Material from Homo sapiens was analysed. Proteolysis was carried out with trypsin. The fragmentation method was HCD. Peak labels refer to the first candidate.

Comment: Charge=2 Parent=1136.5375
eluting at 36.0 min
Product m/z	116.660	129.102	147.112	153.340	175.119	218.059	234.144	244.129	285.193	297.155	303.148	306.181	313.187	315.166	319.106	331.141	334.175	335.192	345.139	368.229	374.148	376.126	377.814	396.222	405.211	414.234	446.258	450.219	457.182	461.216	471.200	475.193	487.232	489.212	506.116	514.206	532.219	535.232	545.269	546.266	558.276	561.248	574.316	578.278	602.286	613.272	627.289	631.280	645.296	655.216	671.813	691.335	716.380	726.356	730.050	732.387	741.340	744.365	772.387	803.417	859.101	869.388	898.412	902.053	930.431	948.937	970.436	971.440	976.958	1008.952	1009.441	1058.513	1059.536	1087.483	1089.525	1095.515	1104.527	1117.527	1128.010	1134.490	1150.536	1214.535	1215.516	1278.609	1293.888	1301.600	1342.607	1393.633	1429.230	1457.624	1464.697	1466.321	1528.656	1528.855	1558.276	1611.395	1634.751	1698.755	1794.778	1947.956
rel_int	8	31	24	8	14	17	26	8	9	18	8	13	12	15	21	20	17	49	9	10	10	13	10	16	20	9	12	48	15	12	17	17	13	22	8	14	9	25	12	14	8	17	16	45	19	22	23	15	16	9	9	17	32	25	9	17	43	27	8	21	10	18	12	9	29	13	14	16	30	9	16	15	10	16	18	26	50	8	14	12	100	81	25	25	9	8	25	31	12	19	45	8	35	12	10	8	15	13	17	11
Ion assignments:
* 129.102 = a2
* 147.112 = y1
* 234.144 = y2
* 285.193 = a4
* 313.187 = b4
* 315.166 = int(ADK)
* 319.106 = int(GTC(+57.02))
* 331.141 = int(C(+57.02)GI)
* 335.192 = y3
* 345.139 = int(QDT)
* 376.126 = int(GTC(+57.02)G)
* 396.222 = b5-18
* 414.234 = b5
* 450.219 = y4
* 561.248 = y5-17
* 578.278 = y5
* 613.272 = b7-18
* 631.280 = b7
* 671.813 = y11^2
* 726.356 = b8-18
* 741.340 = y6
* 744.365 = b8
* 869.388 = y7
* 930.431 = b10
* 970.436 = y8
* 971.440 = y17-18^2
* 976.958 = y18-64^2
* 1008.952 = y18^2
* 1058.513 = b11
* 1104.527 = precursor-64^2
* 1128.010 = precursor-17^2
* 1150.536 = y10-64
* 1214.535 = y10
* 1342.607 = y11
* 1464.697 = y13-64
Suggested sequence: VGVGTC(+57.02)GIADKPM(+15.99)TQYQDTSK, firm, 99%
Theoretical neutral mass: 2271.0511 Da; Mass error: +4.1 ppm; Source protein: Survival of motor neuron-related-splicing factor 30 (SMNDC1, O75940); Protein's organism: Homo sapiens; Precursor neutral mass: 2271.060 Da